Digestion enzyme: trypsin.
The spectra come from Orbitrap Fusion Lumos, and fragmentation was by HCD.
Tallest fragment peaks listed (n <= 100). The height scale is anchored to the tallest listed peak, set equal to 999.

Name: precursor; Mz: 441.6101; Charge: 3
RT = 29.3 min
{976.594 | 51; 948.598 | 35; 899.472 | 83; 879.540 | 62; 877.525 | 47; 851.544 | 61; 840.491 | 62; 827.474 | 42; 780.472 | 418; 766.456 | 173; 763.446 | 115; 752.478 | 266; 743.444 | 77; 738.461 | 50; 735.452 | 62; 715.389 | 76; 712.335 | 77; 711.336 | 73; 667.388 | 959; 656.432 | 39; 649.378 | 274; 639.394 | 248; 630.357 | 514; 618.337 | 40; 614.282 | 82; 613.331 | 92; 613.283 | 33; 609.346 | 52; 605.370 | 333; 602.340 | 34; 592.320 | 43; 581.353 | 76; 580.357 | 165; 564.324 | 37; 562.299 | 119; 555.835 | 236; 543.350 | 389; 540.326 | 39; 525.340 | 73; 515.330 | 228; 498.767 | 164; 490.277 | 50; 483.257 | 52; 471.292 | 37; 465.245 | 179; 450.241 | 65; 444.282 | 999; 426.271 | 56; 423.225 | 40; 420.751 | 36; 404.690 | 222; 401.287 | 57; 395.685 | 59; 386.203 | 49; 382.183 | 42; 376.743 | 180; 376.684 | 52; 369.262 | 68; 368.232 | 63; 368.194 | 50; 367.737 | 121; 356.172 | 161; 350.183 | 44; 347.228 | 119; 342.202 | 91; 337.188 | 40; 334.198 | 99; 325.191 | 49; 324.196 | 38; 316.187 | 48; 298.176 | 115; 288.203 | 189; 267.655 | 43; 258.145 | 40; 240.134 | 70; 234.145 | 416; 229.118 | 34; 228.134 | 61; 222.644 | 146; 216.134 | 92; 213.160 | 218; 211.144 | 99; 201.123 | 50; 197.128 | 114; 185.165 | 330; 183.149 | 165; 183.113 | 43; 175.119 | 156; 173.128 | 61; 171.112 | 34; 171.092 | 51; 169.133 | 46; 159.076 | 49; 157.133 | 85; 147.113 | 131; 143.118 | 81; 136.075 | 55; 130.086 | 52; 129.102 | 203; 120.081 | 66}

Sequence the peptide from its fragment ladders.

Precursor neutral mass is 1321.808 Da (m/z 441.6101, charge state 3+).

Reading from the C-terminal end, the y series starts at water plus a proton (19.018):
y1 147.113: +128.095 = K
y2 234.145: +87.032 = S
y3 347.228: +113.083 = L/I
y4 444.282: +97.054 = P
y5 543.350: +99.068 = V
y6 656.432: +113.082 = L/I
Subtract the last y ion from the whole peptide (MH+): 666.38 = a gap of unknown composition

b series | from N-terminus | start H+ (1.007):
b2 213.160: +212.153 = a gap consistent with L/I + V
b3 369.262: +156.102 = R
b5 580.357: +211.095 = a gap consistent with N + P
b6 667.388: +87.031 = S
b7 780.472: +113.084 = L/I
b8 879.540: +99.068 = V
b9 976.594: +97.054 = P
Subtracting water and the last b ion from MH+: 328.21 = a gap of unknown composition

These singly charged ions give only part of the sequence: {212.153}R{211.095}SLVPLSK. Mass does not tell L from I, so L stands for either.

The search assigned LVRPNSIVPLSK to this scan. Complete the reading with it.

212.153: LV, 212.152 by calculation
211.095: PN, 211.096 by calculation
Calculated mass 1321.808 Da; observed 1321.808 Da.

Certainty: confident
Annotated peaks: y(1)-H2O at 129.102 | y(1)-NH3 at 130.086 | y(1) at 147.113 | VP-CO internal at 169.133 | SI-CO internal at 173.128 | SI-H2O internal at 183.113 | PL-CO internal at 183.149 | a(2) at 185.165 | VP internal at 197.128 | SI internal at 201.123 | PL internal at 211.144 | b(2) at 213.160 | y(2)-H2O at 216.134 | y(4)^2 at 222.644 | y(2) at 234.145 | PLS internal at 298.176 | b(6)-H2O^2 at 325.191 | b(6)^2 at 334.198 | y(3) at 347.228 | b(3) at 369.262 | y(4)-H2O at 426.271 | y(4) at 444.282 | y(5)-H2O at 525.340 | y(5) at 543.350 | y(10)^2 at 555.835 | b(5) at 580.357 | y(11)^2 at 605.370 | a(6) at 639.394 | b(6)-H2O at 649.378 | y(6) at 656.432 | b(6) at 667.388 | a(7) at 752.478 | b(7)-NH3 at 763.446 | b(7) at 780.472 | a(8) at 851.544 | b(8) at 879.540 | a(9) at 948.598 | b(9) at 976.594